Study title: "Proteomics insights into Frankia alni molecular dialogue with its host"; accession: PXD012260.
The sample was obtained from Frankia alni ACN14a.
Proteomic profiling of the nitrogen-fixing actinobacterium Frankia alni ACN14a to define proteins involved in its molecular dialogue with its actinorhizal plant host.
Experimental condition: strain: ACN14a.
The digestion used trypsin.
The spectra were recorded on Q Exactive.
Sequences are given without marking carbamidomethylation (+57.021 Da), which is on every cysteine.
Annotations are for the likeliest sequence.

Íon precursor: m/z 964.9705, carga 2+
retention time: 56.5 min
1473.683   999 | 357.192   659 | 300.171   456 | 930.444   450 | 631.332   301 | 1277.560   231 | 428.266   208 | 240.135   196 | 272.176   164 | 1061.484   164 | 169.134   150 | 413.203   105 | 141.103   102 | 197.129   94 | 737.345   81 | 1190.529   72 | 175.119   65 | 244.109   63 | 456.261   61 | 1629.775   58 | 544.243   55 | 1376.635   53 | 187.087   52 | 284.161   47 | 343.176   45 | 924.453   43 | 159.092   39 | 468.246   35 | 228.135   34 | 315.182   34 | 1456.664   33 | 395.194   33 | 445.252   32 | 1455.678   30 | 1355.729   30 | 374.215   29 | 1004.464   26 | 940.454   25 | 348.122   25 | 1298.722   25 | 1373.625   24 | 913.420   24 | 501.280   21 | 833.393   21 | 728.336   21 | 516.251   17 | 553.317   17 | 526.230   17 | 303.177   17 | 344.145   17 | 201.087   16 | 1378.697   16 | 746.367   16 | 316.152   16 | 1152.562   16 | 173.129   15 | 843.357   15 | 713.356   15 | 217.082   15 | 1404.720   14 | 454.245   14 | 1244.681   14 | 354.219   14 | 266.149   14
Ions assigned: 159.09 = imm W | 169.13 = internal VP-CO | 175.12 = y(1)+ | 197.13 = internal VP | 217.08 = internal SE | 244.11 = internal WG | 266.15 = internal PVS-H2O | 272.18 = a(2)+ | 284.16 = internal PVS | 300.17 = b(2)+ | 303.18 = y(2)+ | 316.15 = internal VSE | 343.18 = internal WGV | 348.12 = internal SEM | 357.19 = b(3)+ | 374.22 = y(3)+ | 413.20 = internal PVSE | 428.27 = a(4)+ | 445.25 = y(4)+ | 456.26 = b(4)+ | 544.24 = internal PVSEM | 553.32 = b(5)+ | 631.33 = y(5)+ | 737.35 = y(13)++ | 833.39 = y(7)+ | 913.42 = y(8)-NH3+ | 930.44 = y(8)+ | 1061.48 = y(9)+ | 1190.53 = y(10)+ | 1277.56 = y(11)+ | 1376.64 = y(12)+ | 1455.68 = y(13)-H2O+ | 1456.66 = y(13)-NH3+ | 1473.68 = y(13)+ | 1629.78 = y(15)+
Best hit: LWGVPVSEMPSDWAAQR (0.99)
Mods: none
Elemental formula: C87H129N23O25S
Precursor error: +0.7 ppm
Cleavages seen: 14 of 16
Organism: Frankia alni
Neutral mass: 1927.926 Da